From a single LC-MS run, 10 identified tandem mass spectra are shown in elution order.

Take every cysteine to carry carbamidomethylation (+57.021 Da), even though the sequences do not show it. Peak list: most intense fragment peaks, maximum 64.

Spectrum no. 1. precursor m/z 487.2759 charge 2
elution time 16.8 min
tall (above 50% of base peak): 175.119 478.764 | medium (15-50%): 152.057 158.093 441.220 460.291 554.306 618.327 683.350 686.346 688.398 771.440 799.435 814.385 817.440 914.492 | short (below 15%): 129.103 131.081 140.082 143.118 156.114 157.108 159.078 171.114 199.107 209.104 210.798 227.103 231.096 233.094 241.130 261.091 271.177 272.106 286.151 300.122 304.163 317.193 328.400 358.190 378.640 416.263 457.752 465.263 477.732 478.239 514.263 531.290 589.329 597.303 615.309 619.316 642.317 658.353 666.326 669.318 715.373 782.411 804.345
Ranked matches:
1. REVETALR: confident
Cleavages seen: 7 of 7
Ion assignments: 175.12: y1 | 478.76: precursor-NH3++ | 686.35: b6 | 799.44: b7 | 771.44: a7 | 817.44: y7 | 688.40: y6 | 158.09: y1-NH3 | 460.29: y4 | 514.26: b4 | 615.31: b5 | 658.35: a6 | 271.18: y2-NH3 | 669.32: b6-NH3 | 157.11: y1-H2O | 589.33: y5 | 597.30: b5-H2O | 286.15: b2 | 782.41: b7-NH3 | 231.10: int(ET)
Likely also present: GTMELHER (2+, m/z 486.73): 159.08: b2 | 304.16: y2 | 441.22: y3 | 554.31: y4 | 683.35: y5 | 814.39: y6

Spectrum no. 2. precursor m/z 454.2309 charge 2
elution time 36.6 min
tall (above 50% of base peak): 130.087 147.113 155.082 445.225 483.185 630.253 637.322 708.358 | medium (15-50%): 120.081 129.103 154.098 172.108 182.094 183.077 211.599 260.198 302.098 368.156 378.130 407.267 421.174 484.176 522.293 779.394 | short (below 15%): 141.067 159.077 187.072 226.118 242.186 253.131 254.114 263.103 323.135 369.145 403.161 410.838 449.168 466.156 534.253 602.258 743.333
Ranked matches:
1. QAADDFLK: confident
Cleavages seen: 7 of 7
Ion assignments: 483.19: b5-H2O | 147.11: y1 | 708.36: y6 | 637.32: y5 | 630.25: b6-H2O | 130.09: y1-NH3 | 445.23: precursor-H2O++ | 522.29: y4 | 260.20: y2 | 129.10: y1-H2O | 120.08: Imm-F | 407.27: y3 | 302.10: int(ADD) | 182.09: b2-H2O | 368.16: b4-H2O | 378.13: int(DDF) | 172.11: a2 | 183.08: b2-NH3 | 779.39: y7 | 743.33: b7-H2O | 449.17: int(ADDF) | 187.07: int(AD) | 254.11: b3-NH3 | 159.08: int(AD-CO) | 263.10: int(DF) | 253.13: b3-H2O | 242.19: y2-H2O | 369.15: b4-NH3

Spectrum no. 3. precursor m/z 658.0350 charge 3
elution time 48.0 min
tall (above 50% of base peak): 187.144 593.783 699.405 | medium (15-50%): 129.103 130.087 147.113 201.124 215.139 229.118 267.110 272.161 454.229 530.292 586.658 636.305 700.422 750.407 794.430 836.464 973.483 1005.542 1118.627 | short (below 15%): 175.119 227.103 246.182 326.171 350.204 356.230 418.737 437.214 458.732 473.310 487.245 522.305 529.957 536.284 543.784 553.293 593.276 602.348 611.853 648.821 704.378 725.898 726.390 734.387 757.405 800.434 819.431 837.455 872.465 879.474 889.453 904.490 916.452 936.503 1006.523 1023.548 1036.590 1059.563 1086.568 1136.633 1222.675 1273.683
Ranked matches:
1. TIGLHEVSVSLHPEVQVK: confident
Cleavages seen: 14 of 17
Ion assignments: 699.41: y6 | 187.14: a2 | 201.12: int(SL) | 272.16: b3 | 229.12: int(EV) | 147.11: y1 | 1005.54: b10-H2O | 454.23: int(PEVQ) | 750.41: b7 | 129.10: y1-H2O | 130.09: y1-NH3 | 836.46: y7 | 1118.63: b11-H2O | 215.14: b2 | 794.43: y14++ | 267.11: int(HE) | 586.66: y16+++ | 437.21: int(GLHE) | 1036.59: y9 | 1023.55: b10 | 522.31: b5 | 837.46: b8 | 326.17: int(PEV) | 1136.63: b11 | 246.18: y2 | 473.31: y4 | 879.47: y16++ | 725.90: y13++ | 350.20: y6++ | 227.10: int(PE) | 1222.68: y11 | 602.35: y5 | 1273.68: b12 | 936.50: b9 | 611.85: y11++ | 418.74: y7++ | 819.43: b8-H2O | 904.49: b17-H2O++ | 356.23: y3-H2O

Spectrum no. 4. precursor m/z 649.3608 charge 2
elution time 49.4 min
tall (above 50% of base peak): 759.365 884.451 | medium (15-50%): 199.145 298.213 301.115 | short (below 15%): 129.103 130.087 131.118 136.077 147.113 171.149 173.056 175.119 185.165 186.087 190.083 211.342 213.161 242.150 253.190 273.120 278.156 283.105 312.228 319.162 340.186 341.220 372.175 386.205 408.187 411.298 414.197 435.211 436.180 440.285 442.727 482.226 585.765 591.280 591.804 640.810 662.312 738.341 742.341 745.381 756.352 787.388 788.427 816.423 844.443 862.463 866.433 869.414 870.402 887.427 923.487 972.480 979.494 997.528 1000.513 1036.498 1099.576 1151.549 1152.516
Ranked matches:
1. VVVLQPAPMMGR: confident
Cleavages seen: 7 of 11
Ion assignments: 759.37: y7 | 199.15: b2 | 298.21: b3 | 171.15: a2 | 887.43: y8 | 1000.51: y9 | 870.40: y8-NH3 | 1099.58: y10 | 185.17: int(VL-CO) | 341.22: int(VLQ) | 591.28: y5 | 213.16: int(VL) | 242.15: int(LQ) | 662.31: y6 | 175.12: y1 | 312.23: int(VVL) | 440.29: int(VVLQ) | 411.30: b4 | 742.34: y7-NH3

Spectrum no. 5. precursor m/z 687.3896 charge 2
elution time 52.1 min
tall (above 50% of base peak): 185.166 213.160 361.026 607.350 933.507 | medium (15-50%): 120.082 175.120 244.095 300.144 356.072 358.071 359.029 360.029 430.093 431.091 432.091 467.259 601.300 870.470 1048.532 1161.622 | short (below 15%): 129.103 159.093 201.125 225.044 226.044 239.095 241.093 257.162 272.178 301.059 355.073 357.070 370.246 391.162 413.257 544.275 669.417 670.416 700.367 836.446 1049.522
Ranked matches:
1. IVIDPTQPLSYK: fairly confident
Cleavages seen: 5 of 11
Ion assignments: 185.17: a2 | 933.51: y8 | 213.16: b2 | 607.35: y5 | 467.26: y8++ | 1161.62: y10 | 1048.53: y9 | 836.45: y7 | 129.10: y1-H2O

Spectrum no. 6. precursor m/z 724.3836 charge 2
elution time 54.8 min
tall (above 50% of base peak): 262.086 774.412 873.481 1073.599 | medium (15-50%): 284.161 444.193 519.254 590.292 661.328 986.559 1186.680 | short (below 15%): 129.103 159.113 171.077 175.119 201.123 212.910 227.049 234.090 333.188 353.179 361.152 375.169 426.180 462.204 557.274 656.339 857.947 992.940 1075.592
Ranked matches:
1. TCLSIVLAAGEGTR: confident
Cleavages seen: 10 of 13
Ion assignments: 873.48: y9 | 1073.60: y11 | 774.41: y8 | 262.09: b2 | 661.33: y7 | 1186.68: y12 | 444.19: b4-H2O | 986.56: y10 | 590.29: y6 | 519.25: y5 | 333.19: y3 | 375.17: b3 | 462.20: b4 | 557.27: b5-H2O | 234.09: a2 | 175.12: y1 | 201.12: int(LS) | 656.34: b6-H2O | 361.15: int(CLS)

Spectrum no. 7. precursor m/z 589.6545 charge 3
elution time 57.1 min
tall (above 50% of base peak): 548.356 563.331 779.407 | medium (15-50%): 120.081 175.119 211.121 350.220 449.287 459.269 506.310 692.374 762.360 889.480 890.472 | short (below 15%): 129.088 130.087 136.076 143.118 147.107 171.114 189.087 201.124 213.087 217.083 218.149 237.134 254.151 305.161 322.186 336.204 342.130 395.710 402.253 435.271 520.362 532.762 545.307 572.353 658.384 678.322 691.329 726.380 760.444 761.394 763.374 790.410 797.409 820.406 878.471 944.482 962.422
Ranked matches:
1. VLHVVPDEVSEGALFR: confident
Cleavages seen: 12 of 15
Ion assignments: 563.33: y5 | 779.41: y7 | 548.36: b5 | 889.48: b8 | 449.29: b4 | 350.22: b3 | 120.08: Imm-F | 692.37: y6 | 175.12: y1 | 506.31: y4 | 342.13: int(PDE) | 878.47: y8 | 435.27: y3 | 217.08: int(SE) | 305.16: y2-NH3 | 760.44: b7 | 189.09: int(SE-CO) | 237.13: int(HV) | 322.19: y2 | 520.36: a5 | 336.20: int(HVV) | 761.39: y7-H2O | 213.09: int(PD)

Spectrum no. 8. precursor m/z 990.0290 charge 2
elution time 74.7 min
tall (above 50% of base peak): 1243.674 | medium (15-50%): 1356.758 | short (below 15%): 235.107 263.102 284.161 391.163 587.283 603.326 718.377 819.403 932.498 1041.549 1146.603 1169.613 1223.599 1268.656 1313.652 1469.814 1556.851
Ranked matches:
1. YGTTSLLPTLITDTMPVR: fairly confident
Cleavages seen: 8 of 17
Ion assignments: 1243.67: y11 | 1356.76: y12 | 603.33: y5 | 819.40: y7 | 718.38: b7-H2O | 1469.81: y13 | 1146.60: y10 | 1556.85: y14 | 932.50: y8

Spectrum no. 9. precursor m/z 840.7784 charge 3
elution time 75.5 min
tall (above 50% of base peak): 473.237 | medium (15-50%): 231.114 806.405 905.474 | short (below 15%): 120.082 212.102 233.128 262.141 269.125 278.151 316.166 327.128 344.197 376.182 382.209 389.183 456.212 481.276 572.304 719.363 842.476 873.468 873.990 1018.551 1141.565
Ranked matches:
1. FTLPGNLVTNGPYQLVSFVPNDK: fairly confident
Cleavages seen: 8 of 22
Ion assignments: 473.24: y4 | 806.41: y7 | 905.47: y8 | 231.11: b2-H2O | 572.30: y5 | 344.20: b3-H2O | 1018.55: y9 | 456.21: y4-NH3 | 262.14: y2 | 120.08: Imm-F | 481.28: int(PGNLV) | 382.21: int(LPGN) | 269.13: int(PGN) | 327.13: int(PND) | 842.48: b8 | 376.18: y3 | 212.10: int(PN) | 389.18: int(PYQ)

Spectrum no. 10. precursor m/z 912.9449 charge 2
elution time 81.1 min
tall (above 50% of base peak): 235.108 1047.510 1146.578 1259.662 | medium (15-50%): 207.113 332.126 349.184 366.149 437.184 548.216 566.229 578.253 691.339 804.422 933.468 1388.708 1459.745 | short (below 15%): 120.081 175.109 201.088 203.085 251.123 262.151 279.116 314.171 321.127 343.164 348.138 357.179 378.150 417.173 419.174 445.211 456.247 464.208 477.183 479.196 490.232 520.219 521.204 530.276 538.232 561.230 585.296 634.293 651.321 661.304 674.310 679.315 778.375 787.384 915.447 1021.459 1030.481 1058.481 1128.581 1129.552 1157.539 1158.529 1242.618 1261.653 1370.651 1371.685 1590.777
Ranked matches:
1. SFMAEIVNEILNDSSR: confident
Cleavages seen: 13 of 15
Ion assignments: 1146.58: y10 | 1047.51: y9 | 1259.66: y11 | 235.11: b2 | 691.34: y6 | 207.11: a2 | 804.42: y7 | 578.25: y5 | 349.18: y3 | 1388.71: y12 | 366.15: b3 | 1459.75: y13 | 933.47: y8 | 566.23: b5 | 548.22: b5-H2O | 332.13: int(MAE) | 437.18: b4 | 419.17: b4-H2O | 464.21: y4 | 203.09: int(MA) | 1030.48: y9-NH3 | 679.32: b6 | 348.14: b3-H2O | 1129.55: y10-NH3 | 201.09: int(AE) | 314.17: int(AEI) | 1021.46: b9 | 262.15: y2 | 538.23: a5 | 445.21: int(MAEI) | 1590.78: y14 | 661.30: b6-H2O | 120.08: Imm-F | 1371.69: y12-NH3 | 651.32: a6 | 561.23: y5-NH3 | 915.45: y8-H2O | 479.20: int(FMAE) | 343.16: int(VNE) | 251.12: int(FM-CO) | 456.25: int(EIVN) | 778.38: b7 | 279.12: int(FM) | 674.31: y6-NH3 | 357.18: int(NEI)

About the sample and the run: The sample was obtained from Brucella abortus. Sample conditions: strain: 104-M; material: cells. Digestion of the proteins employed trypsin. Spectra from Q Exactive.